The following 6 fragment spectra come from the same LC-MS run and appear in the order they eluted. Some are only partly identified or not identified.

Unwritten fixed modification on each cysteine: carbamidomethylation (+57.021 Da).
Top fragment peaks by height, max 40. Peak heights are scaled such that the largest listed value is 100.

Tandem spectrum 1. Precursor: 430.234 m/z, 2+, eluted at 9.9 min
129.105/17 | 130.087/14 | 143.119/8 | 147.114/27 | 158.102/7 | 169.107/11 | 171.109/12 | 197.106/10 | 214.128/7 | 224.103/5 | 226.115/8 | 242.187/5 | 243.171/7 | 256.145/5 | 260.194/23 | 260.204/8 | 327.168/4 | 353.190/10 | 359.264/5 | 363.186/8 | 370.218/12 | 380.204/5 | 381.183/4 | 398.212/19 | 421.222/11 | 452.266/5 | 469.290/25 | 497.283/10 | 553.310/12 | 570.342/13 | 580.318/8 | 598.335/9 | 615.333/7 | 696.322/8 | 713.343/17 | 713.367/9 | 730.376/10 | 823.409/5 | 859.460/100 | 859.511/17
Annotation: {"147.114": "y1+", "363.186": "y3+", "214.128": "b2+", "398.212": "b4+", "497.283": "b5+", "598.335": "b6+", "713.367": "b7+", "130.087": "y1-NH3+", "197.106": "b2-NH3+", "380.204": "b4-H2O+", "381.183": "b4-NH3+", "580.318": "b6-H2O+", "696.322": "b7-NH3+", "370.218": "a4+", "469.290": "a5+", "421.222": "precursor-H2O++", "859.460": "precursor+"}
Ranked matches:
1) RGPSVTDK - 0.95

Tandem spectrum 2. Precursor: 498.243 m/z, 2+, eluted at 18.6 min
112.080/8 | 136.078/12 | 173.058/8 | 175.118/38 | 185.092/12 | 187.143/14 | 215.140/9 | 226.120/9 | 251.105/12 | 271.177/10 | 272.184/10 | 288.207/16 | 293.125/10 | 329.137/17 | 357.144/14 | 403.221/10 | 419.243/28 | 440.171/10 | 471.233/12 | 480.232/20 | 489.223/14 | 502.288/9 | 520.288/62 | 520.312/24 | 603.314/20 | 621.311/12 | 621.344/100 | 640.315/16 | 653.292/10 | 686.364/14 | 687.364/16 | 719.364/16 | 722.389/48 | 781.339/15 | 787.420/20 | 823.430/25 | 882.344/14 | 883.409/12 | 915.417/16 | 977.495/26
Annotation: {"175.118": "y1+", "288.207": "y2+", "419.243": "y3+", "520.288": "y4+", "621.344": "y5+", "722.389": "y6+", "823.430": "y7+", "173.058": "b2+", "271.177": "y2-NH3+", "502.288": "y4-H2O+", "403.221": "y7-H2O++", "357.144": "b4-H2O+"}
Ranked matches:
1) GDTTTTMLR - 0.99

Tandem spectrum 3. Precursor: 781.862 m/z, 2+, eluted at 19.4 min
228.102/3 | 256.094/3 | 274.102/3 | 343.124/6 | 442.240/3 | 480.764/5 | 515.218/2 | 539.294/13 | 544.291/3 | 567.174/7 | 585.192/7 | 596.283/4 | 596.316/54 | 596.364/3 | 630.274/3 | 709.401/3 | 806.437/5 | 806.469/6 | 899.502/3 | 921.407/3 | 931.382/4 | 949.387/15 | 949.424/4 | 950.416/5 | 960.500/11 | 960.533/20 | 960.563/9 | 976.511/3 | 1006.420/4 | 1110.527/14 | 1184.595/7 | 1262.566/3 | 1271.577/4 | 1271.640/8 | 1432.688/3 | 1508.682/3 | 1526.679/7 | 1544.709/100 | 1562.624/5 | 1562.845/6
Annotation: none made
Ranked matches: unidentified

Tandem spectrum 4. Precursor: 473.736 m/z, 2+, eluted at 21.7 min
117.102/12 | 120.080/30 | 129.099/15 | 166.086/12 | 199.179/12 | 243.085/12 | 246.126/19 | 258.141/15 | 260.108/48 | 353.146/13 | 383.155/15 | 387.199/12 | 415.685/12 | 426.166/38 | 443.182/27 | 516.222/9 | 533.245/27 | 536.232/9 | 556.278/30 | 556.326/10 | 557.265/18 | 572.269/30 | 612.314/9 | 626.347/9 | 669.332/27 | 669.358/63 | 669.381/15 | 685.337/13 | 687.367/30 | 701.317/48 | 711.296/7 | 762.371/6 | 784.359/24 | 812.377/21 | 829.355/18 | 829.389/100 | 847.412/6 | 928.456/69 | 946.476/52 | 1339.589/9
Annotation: {"687.367": "y6+", "847.412": "y7+", "260.108": "b2+", "557.265": "b5+", "685.337": "b6+", "669.358": "y6-H2O+", "829.389": "y7-H2O+", "415.685": "y7-NH3++", "946.476": "precursor+"}
Ranked matches:
1) VCPSLQDK - 0.55

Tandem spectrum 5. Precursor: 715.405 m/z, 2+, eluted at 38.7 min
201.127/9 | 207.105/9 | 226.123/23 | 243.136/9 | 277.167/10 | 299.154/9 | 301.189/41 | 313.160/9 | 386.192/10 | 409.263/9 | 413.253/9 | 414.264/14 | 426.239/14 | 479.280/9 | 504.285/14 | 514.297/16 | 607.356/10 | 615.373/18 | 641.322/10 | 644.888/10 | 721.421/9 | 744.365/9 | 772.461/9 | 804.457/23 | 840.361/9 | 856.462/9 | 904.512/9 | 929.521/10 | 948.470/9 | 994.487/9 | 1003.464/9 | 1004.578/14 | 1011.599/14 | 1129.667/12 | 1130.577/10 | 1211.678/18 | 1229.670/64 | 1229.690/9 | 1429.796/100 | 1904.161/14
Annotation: {"301.189": "y3+", "414.264": "y4+", "804.457": "y7+", "1004.578": "y9+", "1229.690": "y11+", "201.127": "b2+", "426.239": "b4+", "1211.678": "y11-H2O+", "504.285": "IYNL internal"}
Ranked matches:
1) LSPQSIYNLLPGK - 0.90

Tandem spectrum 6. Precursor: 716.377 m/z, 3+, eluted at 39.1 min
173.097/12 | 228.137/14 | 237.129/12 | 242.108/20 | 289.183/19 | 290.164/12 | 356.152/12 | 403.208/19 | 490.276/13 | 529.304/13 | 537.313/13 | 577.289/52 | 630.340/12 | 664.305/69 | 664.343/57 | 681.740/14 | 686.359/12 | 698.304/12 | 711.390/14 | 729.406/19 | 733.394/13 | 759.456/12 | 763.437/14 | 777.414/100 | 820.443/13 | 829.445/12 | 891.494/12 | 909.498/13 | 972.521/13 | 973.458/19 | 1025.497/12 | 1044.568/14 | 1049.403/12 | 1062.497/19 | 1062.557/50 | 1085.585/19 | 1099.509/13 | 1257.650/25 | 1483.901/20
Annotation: {"577.289": "y5+", "777.414": "y7+", "1062.557": "y10+", "529.304": "b5+", "630.340": "b6+", "729.406": "b7+", "1085.585": "b10+", "1257.650": "b12+", "829.445": "b16++", "711.390": "b7-H2O+", "733.394": "b14-H2O++", "820.443": "b16-H2O++", "228.137": "NI internal"}
Ranked matches:
1) KVETATVENIGDLLSSSIDR - 0.90

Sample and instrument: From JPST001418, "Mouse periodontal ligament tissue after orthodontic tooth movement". Organism(s): Mus musculus. Sample conditions: strain: C57BL/6J; material: periodontal ligament, distal side (tension); treatment: orthodontic tooth movement (Ni-Ti coil spring, 25 gf); time: 14 days. Digested with trypsin. Acquired on TripleTOF 5600.